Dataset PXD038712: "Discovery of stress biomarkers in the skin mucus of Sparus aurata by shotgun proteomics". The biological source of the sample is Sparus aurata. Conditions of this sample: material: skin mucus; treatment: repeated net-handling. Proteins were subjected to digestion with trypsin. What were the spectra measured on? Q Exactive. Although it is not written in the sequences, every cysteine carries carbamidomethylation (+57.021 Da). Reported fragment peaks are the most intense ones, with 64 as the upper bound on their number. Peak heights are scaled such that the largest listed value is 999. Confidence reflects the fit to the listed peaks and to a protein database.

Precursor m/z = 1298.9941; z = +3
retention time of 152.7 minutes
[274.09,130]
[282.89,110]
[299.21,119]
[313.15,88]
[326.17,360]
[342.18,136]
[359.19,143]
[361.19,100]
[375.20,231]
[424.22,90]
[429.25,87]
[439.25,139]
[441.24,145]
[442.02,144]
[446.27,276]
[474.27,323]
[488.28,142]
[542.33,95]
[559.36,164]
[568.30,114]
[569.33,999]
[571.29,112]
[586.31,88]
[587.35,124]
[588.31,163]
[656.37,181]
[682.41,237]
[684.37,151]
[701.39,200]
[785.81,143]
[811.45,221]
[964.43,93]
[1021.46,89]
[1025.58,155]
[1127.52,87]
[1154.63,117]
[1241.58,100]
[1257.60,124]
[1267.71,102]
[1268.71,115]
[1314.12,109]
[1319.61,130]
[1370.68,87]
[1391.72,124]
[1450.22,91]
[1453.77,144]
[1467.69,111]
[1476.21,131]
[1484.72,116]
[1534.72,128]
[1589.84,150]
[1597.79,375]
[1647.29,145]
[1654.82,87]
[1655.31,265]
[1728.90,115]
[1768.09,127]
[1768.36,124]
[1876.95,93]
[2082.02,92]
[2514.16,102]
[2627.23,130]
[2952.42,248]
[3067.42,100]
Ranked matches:
* IFVGGLNPEATEETIREYFGAFGEIETIELPIDPK (0.90)
Modifications: none
Molecular formula: C179H272N40O57
Mass error: -0.3 ppm
Share of listed intensity explained: 52%
Cleavages seen: 13 of 34
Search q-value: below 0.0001
Source protein: Heterogeneous nuclear ribonucleoprotein A/B (HNRNPAB, A0A671VL58)
Species: Sparus aurata
Precursor neutral mass: 3893.960 Da
Order taken from the database: I1-V3, P8-F19, G20-F22, G23-E24, T27-I28, P31-I32, D33-K35
Fragment ions:
326.17	internal PID
342.18	internal GGLN
359.19	y3
361.19	internal FVGG
439.25	internal LPID
446.27	a5
474.27	b5
559.36	a6
569.33	y5
587.35	b6
682.41	y6
684.37	b7-17
701.39	b7
811.45	y7
1025.58	y9
1154.63	y10
1241.58	b23-17^2+
1267.71	y11
1268.71	y11 iso1
1453.77	y13
1597.79	y28^2+
1654.82	y29^2+
1655.31	b30-17^2+
1728.90	y16
1768.36	y32^2+